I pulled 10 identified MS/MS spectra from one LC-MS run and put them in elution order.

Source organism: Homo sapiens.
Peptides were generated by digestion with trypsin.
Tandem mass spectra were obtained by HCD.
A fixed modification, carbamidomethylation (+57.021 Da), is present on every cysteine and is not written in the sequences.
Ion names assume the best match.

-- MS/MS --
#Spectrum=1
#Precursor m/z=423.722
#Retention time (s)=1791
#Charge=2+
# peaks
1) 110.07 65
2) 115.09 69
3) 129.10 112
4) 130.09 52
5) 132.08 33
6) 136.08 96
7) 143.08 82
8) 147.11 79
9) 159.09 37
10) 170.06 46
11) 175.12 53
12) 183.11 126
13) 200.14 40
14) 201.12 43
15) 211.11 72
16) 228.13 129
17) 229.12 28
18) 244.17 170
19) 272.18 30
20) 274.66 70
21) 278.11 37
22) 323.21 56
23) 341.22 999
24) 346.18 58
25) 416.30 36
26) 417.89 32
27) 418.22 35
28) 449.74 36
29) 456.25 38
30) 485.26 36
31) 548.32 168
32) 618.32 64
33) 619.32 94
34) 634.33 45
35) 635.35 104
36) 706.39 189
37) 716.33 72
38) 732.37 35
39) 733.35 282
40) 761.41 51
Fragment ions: 147.11 = y1+ +K; 244.17 = y2+ +P; 341.22 = y3+ +P; 456.25 = y4+ +N(deam); 619.32 = y5+ +Y; 733.35 = y6+ +N; 228.13 = b2+ +LN; 129.10 = y1-H2O+; 130.09 = y1-NH3+; 323.21 = y3-H2O+; 716.33 = y6-NH3+; 211.11 = b2-NH3+; 200.14 = a2+; 278.11 = int(NY); 136.08 = imm. Y
What it could be:
1) LNYN(deam)PPK | 98%

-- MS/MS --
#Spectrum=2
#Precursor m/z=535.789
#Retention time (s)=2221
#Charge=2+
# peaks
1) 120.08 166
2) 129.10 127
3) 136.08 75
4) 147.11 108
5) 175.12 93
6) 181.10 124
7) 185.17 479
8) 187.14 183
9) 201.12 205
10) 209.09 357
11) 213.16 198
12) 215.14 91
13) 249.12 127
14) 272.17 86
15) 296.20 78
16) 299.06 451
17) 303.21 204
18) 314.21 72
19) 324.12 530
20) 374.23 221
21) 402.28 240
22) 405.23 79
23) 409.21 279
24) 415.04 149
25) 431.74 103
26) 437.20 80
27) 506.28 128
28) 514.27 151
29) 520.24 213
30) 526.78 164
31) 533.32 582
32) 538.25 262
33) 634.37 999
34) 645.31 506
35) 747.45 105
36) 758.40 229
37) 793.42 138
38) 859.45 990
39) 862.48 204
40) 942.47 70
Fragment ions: 147.11 = y1+ +K; 303.21 = y2+ +R; 402.28 = y3+ +V; 533.32 = y4+ +M; 634.37 = y5+ +T; 747.45 = y6+ +L; 374.23 = y6++; 862.48 = y7+ +D; 431.74 = y7++; 209.09 = b2+ +(pyro)-QP; 324.12 = b3+ +D; 437.20 = b4+ +L; 538.25 = b5+ +T; 129.10 = y1-H2O+; 520.24 = b5-H2O+; 181.10 = a2+; 409.21 = a4+; 526.78 = precursor-H2O++; 187.14 = int(LT-CO); 215.14 = int(LT)
What it could be:
1) (pyro)-QPDLTMVRK | 99%

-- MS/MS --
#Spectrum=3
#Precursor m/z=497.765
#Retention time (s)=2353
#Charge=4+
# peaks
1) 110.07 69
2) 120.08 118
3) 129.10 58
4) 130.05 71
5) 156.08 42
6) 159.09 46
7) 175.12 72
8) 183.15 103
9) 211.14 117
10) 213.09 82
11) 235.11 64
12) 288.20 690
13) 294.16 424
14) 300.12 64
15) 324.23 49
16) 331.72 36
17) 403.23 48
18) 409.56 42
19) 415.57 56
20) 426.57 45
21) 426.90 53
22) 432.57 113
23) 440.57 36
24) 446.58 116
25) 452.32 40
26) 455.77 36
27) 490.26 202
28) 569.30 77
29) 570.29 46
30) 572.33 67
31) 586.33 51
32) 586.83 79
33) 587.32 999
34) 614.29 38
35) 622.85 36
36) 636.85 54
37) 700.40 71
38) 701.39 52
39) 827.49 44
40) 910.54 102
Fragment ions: 175.12 = y1+ +R; 288.20 = y2+ +L; 403.23 = y3+ +D; 490.26 = y4+ +S; 587.32 = y5+ +P; 294.16 = y5++; 700.40 = y6+ +L; 910.54 = y8+ +PL; 455.77 = y8++; 130.05 = b1+ +(ac)-S; 569.30 = y5-H2O+; 570.29 = y5-NH3+; 213.09 = b2-H2O+; 183.15 = int(PL-CO); 211.14 = int(PL); 300.12 = int(PSD); 324.23 = int(PLL); 452.32 = int(KPLL); 110.07 = imm. H; 159.09 = imm. W
What it could be:
1) (ac)-STGTWHHTKPLLPSDLR | 99%

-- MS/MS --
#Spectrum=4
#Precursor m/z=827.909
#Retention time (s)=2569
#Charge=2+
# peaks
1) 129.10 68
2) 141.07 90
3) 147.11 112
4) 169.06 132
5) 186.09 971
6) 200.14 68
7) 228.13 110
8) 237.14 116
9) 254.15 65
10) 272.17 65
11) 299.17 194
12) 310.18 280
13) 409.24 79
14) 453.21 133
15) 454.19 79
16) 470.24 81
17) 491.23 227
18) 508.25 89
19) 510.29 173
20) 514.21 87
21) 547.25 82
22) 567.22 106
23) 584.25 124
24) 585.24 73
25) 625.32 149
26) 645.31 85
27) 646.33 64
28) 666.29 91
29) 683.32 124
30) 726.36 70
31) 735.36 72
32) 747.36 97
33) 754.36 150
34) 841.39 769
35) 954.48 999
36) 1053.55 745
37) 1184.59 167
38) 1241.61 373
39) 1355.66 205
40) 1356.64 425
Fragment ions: 147.11 = y1+ +K; 310.18 = y2+ +Y; 409.24 = y3+ +V; 510.29 = y4+ +T; 625.32 = y5+ +D; 754.36 = y6+ +E; 841.39 = y7+ +S; 954.48 = y8+ +I; 1053.55 = y9+ +V; 1184.59 = y10+ +M; 1241.61 = y11+ +G; 1356.64 = y12+ +N(deam); 735.36 = y13++ +L; 186.09 = b2+ +AN; 299.17 = b3+ +L; 129.10 = y1-H2O+; 726.36 = y13-H2O++; 169.06 = b2-NH3+; 453.21 = b5-H2O+; 454.19 = b5-NH3+; 584.25 = b6-H2O+; 585.24 = b6-NH3+; 683.32 = b7-H2O+; 200.14 = int(NL-CO); 228.13 = int(NL)
What it could be:
1) ANLN(deam)GMVISEDTVYK | 85%

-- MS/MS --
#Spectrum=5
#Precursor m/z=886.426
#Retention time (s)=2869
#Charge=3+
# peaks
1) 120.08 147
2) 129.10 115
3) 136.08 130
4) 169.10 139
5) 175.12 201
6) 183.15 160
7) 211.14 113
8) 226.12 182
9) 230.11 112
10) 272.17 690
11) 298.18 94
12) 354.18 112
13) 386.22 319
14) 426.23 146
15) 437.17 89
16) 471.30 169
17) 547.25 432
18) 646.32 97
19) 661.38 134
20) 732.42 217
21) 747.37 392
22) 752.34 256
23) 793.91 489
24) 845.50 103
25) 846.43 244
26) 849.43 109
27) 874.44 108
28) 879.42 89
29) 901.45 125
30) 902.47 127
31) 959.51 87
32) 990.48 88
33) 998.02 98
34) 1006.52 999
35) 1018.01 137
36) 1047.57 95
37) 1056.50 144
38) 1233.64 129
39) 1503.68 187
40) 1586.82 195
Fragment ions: 175.12 = y1+ +R; 272.17 = y2+ +P; 661.38 = y5+ +NFK; 732.42 = y6+ +A; 845.50 = y7+ +L; 1047.57 = y9+ +AM; 1233.64 = y11+ +GE; 1586.82 = y14+ +PQQ; 793.91 = y14++; 1006.52 = y18++; 959.51 = y8-NH3+; 849.43 = y15-NH3++; 998.02 = y18-NH3++; 183.15 = int(IP-CO); 211.14 = int(IP); 226.12 = int(QP); 298.18 = int(PLS); 354.18 = int(QPQ); 426.23 = int(PLSQ); 120.08 = imm. F
What it could be:
1) (ac)-ECSNIPLSQPQQGEAMLANFKPR | 90%

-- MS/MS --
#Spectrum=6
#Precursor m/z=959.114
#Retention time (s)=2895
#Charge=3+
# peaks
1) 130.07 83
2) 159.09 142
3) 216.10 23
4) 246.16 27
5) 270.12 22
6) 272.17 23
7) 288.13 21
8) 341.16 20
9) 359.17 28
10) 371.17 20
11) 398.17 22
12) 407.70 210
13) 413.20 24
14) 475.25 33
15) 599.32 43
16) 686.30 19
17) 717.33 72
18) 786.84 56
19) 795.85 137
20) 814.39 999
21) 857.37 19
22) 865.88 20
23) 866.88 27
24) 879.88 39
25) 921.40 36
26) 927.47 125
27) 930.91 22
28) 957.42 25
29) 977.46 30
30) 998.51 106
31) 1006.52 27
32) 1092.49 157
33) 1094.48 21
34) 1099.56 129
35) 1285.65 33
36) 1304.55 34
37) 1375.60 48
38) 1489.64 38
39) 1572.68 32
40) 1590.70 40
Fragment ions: 246.16 = y2+ +AR; 717.33 = y6+; 359.17 = y6++; 927.47 = y8+ +LP; 998.51 = y9+ +A; 1099.56 = y10+ +T; 1285.65 = y11+ +W; 413.20 = b4+; 686.30 = b7+ +SGE; 814.39 = b8+ +K; 407.70 = b8++; 977.46 = b9+ +Y; 1092.49 = b10+ +D; 1304.55 = b12+ +PD; 1375.60 = b13+ +A; 1489.64 = b14+ +N; 1590.70 = b15+ +T; 795.85 = b15++; 1572.68 = b15-H2O+; 786.84 = b15-H2O++; 879.88 = b16-H2O++; 930.91 = b17-NH3++; 216.10 = int(NT); 270.12 = int(TW-H2O); 288.13 = int(TW); 398.17 = int(PDAN); 159.09 = imm. W
What it could be:
1) (pyro)-QTLSSGEKYDPDANTWTALPPMNEAR | 99%

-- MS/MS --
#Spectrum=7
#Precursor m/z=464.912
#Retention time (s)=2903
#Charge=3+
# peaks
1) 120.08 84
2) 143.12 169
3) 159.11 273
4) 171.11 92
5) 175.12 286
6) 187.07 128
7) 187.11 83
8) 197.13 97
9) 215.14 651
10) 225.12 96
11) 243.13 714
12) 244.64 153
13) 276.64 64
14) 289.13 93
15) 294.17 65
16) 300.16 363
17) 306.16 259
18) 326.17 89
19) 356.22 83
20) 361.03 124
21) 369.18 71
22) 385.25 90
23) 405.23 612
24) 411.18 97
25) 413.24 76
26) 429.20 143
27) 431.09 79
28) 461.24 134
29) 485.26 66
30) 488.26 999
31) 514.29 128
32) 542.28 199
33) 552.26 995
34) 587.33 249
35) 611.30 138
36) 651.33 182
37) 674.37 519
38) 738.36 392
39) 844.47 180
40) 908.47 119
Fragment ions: 175.12 = y1+ +R; 306.16 = y2+ +M; 405.23 = y3+ +V; 552.26 = y4+ +M(ox); 276.64 = y4++; 651.33 = y5+ +V; 326.17 = y5++; 738.36 = y6+ +S; 908.47 = y8+ +GI; 243.13 = b2+ +IE; 356.22 = b3+ +L; 485.26 = b4+ +E; 542.28 = b5+ +G; 289.13 = y2-NH3+; 488.26 = y4-CH4SO+; 244.64 = y4-CH4SO++; 587.33 = y5-CH4SO+; 294.17 = y5-CH4SO++; 674.37 = y6-CH4SO+; 844.47 = y8-CH4SO+; 225.12 = b2-H2O+; 215.14 = a2+; 514.29 = a5+; 143.12 = int(GI-CO); 159.11 = int(SV-CO); 171.11 = int(GI); 187.07 = int(EG); 187.11 = int(SV); 300.16 = int(LEG); 413.24 = int(LEGI); 429.20 = int(ELEG)
What it could be:
1) IELEGISVM(ox)VMR | 99%

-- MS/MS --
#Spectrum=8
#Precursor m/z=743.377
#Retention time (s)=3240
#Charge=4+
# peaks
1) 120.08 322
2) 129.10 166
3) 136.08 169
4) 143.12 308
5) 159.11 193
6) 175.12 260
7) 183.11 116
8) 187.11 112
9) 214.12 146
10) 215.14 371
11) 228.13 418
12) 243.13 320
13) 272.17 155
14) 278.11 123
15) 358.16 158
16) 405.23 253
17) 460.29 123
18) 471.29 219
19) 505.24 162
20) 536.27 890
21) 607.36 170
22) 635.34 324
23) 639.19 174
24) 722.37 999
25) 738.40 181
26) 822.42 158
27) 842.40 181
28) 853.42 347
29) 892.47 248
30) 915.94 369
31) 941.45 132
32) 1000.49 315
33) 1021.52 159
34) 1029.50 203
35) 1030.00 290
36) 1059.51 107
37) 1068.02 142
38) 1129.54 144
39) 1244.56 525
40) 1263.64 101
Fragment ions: 175.12 = y1+ +R; 405.23 = y3+ +VM; 536.27 = y4+ +M; 635.34 = y5+ +V; 722.37 = y6+ +S; 892.47 = y8+ +GI; 1021.52 = y9+ +E; 1263.64 = y11+ +EL; 822.42 = y22+++; 228.13 = b2+ +LN; 505.24 = b4+ +YN; 1068.02 = b19++; 1059.51 = b19-NH3++; 159.11 = int(SV-CO); 187.11 = int(SV); 215.14 = int(IE-CO); 243.13 = int(IE); 278.11 = int(NY); 136.08 = imm. Y
What it could be:
1) LNYNPPKDDGSTYKIELEGISVMVMR selected as M+1 | 90%

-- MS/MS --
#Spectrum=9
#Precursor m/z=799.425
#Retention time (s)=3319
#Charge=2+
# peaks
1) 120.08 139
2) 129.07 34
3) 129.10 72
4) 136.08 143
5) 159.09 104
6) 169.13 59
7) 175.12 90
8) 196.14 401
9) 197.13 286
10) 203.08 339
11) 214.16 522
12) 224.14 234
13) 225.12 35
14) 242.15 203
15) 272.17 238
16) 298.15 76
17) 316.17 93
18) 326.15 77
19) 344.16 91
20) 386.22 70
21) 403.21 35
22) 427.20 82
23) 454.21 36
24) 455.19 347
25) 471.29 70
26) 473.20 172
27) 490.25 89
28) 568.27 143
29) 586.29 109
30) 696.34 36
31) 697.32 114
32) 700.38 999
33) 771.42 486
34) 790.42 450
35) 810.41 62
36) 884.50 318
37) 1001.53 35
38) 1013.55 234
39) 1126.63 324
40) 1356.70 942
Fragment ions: 175.12 = y1+ +R; 272.17 = y2+ +P; 403.21 = y3+ +M; 490.25 = y4+ +S; 700.38 = y6+ +PL; 771.42 = y7+ +A; 386.22 = y7++; 884.50 = y8+ +L; 1013.55 = y9+ +E; 1126.63 = y10+ +I; 454.21 = b3-H2O+; 455.19 = b3-NH3+; 568.27 = b4-NH3+; 696.34 = b5-H2O+; 697.32 = b5-NH3+; 810.41 = b6-NH3+; 790.42 = precursor-H2O++; 159.09 = imm. W
What it could be:
1) (carb)-Q(deam)LWIELAPLSMPR | 99%

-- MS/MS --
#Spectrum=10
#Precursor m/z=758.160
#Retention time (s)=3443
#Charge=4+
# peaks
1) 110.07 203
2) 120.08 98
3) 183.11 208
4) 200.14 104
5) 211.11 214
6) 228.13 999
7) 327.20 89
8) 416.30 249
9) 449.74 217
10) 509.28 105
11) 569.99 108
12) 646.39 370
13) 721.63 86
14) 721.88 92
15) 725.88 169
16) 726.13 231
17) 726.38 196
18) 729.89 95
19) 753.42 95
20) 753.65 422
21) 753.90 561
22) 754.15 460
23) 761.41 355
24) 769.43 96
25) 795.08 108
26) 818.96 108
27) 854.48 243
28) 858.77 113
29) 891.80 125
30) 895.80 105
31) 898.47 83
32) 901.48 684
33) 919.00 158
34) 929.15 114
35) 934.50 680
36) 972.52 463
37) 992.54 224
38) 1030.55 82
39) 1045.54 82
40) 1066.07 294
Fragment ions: 416.30 = y3+ +IRK; 646.39 = y5+ +TE; 761.41 = y6+ +D; 898.47 = y7+ +H; 449.74 = y7++; 769.43 = y12++; 818.96 = y13++ +V; 854.48 = y14++ +A; 569.99 = y14+++; 919.00 = y15++ +E; 992.54 = y16++ +F; 901.48 = y22+++; 934.50 = y23+++ +V; 972.52 = y24+++ +N; 228.13 = b2+ +LN; 327.20 = b3+ +V; 1045.54 = b9+; 1030.55 = b17++; 1066.07 = b18++ +A; 795.08 = b20+++ +HD; 211.11 = b2-NH3+; 200.14 = a2+; 753.65 = precursor-NH3++++; 110.07 = imm. H; 120.08 = imm. F; 753.90 = precursor-NH3++++ M+1; 754.15 = precursor-NH3++++ M+2
What it could be:
1) LNVGNERYVFEAVIRWIAHDTEIRK selected as M+1 | 90%